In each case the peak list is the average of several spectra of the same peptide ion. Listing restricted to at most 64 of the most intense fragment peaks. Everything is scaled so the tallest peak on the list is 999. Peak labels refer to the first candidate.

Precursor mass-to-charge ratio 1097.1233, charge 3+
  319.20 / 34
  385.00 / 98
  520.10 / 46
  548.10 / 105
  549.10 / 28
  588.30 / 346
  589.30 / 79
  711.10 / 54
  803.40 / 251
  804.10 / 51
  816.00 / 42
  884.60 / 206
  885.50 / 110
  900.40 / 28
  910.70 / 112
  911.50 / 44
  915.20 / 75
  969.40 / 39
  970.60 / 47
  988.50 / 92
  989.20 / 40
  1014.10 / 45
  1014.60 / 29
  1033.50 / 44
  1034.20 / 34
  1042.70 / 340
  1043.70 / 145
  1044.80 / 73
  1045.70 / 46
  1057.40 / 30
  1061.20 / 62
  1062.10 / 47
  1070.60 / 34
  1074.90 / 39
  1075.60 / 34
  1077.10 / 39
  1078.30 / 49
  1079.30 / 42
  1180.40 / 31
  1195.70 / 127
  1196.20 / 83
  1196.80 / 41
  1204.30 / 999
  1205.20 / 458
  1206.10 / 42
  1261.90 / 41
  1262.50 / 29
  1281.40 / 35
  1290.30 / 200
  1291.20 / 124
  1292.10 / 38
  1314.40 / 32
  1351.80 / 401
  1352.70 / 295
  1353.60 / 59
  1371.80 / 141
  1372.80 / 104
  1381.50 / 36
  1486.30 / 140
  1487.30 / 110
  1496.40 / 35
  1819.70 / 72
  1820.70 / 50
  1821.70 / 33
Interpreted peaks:
319.20	y3
588.30	y6
1057.40	y10
1314.40	y12
816.00	y14^2
884.60	y15^2
970.60	y17^2
1042.70	y19^2
1204.30	y22^2
803.40	y22^3
1290.30	y24^2
1371.80	y25^2
385.00	b4
548.10	b5
711.10	b6
1819.70	b17
910.70	b17^2
988.50	b18^2
1351.80	b24^2
1486.30	b27^2
549.10	b5 isotope
589.30	y6 isotope
1820.70	b17 isotope
Candidate peptides:
- C[Pyro-carbamidomethyl]LAGYYGDPIIGSGDHC[Carbamidomethyl]RPC[Carbamidomethyl]PC[Carbamidomethyl]PDGPDSGR - 99%
Modifications: cyclised carbamidomethylation on C1, carbamidomethylation on C17, carbamidomethylation on C20 and carbamidomethylation on C22; Calculated mass: 3288.3481 Da; Matched intensity: 57%; Bonds covered: 13 of 29; Order not fixed by the main ion series: C1-G4, G7-D8, P9-I11, G12-S13, G14-D15, P19-C20, P21-D24, G25-D27, S28-R30

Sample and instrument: The sample analysed here came from Rattus norvegicus. Precursor fragmentation: CID. Fragments were measured at unit resolution, so match them within 0.5 m/z.